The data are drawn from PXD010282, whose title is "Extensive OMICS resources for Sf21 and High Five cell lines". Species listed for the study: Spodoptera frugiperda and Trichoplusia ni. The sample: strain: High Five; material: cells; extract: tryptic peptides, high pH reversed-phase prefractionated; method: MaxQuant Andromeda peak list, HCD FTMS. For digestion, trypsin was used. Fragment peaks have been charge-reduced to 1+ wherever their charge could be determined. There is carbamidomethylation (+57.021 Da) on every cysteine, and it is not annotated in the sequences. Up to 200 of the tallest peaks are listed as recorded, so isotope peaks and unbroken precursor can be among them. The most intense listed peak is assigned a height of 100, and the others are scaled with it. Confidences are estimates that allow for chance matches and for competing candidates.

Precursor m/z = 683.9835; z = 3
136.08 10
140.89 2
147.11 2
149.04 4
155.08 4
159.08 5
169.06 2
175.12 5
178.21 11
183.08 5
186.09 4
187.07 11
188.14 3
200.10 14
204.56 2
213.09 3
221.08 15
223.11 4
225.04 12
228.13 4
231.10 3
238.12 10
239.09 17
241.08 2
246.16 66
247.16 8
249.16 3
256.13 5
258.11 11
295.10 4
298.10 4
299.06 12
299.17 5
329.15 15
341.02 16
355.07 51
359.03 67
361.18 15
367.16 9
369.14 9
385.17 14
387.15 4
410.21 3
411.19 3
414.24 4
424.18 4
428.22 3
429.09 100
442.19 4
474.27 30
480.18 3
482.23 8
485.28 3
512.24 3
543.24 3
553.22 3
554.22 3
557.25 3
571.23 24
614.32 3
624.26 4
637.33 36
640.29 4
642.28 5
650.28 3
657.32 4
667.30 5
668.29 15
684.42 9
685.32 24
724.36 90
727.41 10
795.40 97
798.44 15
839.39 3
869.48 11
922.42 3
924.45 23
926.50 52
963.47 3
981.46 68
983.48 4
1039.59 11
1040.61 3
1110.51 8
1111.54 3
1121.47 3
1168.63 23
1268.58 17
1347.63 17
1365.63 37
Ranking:
#1 LGQEEGAPGTEGEASYLDAR [high]
Modifications: none; Molecular formula: C85H132N24O35; Monoisotopic mass: 2048.9287 Da; Precursor mass error: -0.0 ppm; Matched intensity: 53%; Residues the ladder does not order: L1-Q3, E5-A7
Ion assignments:
- 136.08: Imm-Y
- 155.08: internal PG
- 159.08: internal GT
- 169.06: internal EG-H2O
- 175.12: y1
- 186.09: internal GQ
- 187.07: internal EG
- 213.09: internal TE-H2O
- 231.10: internal TE
- 238.12: internal PGT-H2O
- 246.16: y2
- 247.16: y2 13C
- 256.13: internal PGT
- 258.11: internal QE
- 299.17: b3
- 361.18: y3
- 369.14: internal QEE-H2O
- 385.17: internal PGTE
- 387.15: internal QEE
- 410.21: b4-H2O
- 411.19: b4-NH3
- 428.22: b4
- 442.19: internal PGTEG
- 474.27: y4
- 482.23: y9-H2O++
- 571.23: internal PGTEGE
- 637.33: y5
- 667.30: b7-H2O
- 668.29: b7-NH3
- 724.36: y6
- 795.40: y7
- 839.39: b9
- 922.42: b10-H2O
- 924.45: y8
- 981.46: y9
- 1110.51: y10
- 1268.58: y12
- 1347.63: y13-H2O
- 1365.63: y13